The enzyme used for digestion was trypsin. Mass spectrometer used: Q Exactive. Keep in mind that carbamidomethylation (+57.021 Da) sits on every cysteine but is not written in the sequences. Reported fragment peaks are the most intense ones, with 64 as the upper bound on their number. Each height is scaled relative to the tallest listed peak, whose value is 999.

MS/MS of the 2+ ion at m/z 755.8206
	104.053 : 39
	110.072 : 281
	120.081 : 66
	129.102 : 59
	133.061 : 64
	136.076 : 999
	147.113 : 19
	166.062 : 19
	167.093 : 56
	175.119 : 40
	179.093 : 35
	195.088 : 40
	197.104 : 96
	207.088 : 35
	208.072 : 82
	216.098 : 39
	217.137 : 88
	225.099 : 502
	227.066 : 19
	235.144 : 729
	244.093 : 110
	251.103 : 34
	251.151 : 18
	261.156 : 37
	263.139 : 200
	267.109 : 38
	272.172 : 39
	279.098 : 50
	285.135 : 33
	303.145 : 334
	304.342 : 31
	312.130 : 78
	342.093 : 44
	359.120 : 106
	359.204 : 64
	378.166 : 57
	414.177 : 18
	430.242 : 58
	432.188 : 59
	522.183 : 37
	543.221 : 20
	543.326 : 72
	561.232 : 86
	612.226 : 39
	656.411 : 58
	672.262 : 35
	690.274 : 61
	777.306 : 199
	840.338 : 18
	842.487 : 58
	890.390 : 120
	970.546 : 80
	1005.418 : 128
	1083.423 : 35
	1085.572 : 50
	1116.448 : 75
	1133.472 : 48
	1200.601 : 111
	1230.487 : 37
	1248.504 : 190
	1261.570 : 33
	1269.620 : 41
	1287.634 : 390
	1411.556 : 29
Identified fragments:
  303.145 y2+
  432.188 y3+
  561.232 y4+
  690.274 y5+
  777.306 y6+
  890.390 y7+
  1005.418 y8+
  1133.472 y9+
  1248.504 y10+
  1411.556 y11+
  263.139 b2+
  378.166 b3+
  285.135 y2-H2O+
  414.177 y3-H2O+
  543.221 y4-H2O+
  672.262 y5-H2O+
  1116.448 y9-NH3+
  1230.487 y10-H2O+
  235.144 a2+
  216.098 int. DQ-CO
  244.093 int. DQ
  251.103 int. YD-CO
  267.109 int. EH
  279.098 int. YD
  359.120 int. DQD
  522.183 int. YDQD
  110.072 imm(H)
  120.081 imm(F)
  136.076 imm(Y)
Proposed peptide: VYDQDLSEEEHF
Reliability: 0.99
Competing matches: none
Elemental formula: C66H91N15O26
Precursor error: +0.4 ppm
Explained intensity: 62%
Bond coverage: 10 of 11
Measured neutral mass: 1509.627 Da
Stretches of unproven order: H11-F12